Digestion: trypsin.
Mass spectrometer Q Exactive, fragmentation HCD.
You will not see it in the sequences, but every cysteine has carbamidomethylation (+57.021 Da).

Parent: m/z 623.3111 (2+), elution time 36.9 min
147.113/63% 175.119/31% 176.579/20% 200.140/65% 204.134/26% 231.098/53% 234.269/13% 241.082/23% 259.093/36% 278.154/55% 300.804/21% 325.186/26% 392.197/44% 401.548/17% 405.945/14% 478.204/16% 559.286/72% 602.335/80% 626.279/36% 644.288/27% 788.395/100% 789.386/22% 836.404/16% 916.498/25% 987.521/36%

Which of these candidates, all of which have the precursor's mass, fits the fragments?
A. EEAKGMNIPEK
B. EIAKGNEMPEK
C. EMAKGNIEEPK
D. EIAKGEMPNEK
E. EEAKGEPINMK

E, namely EEAKGEPINMK.

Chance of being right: 99%
Fragment assignments: {"147.11": "y1", "200.14": "internal-AK", "231.10": "a2", "241.08": "b2-H2O", "259.09": "b2", "278.15": "y2", "325.19": "internal-PIN", "392.20": "y3", "602.34": "y5", "626.28": "b6-H2O", "644.29": "b6", "788.40": "y7", "836.40": "b8-H2O", "916.50": "y8", "987.52": "y9"}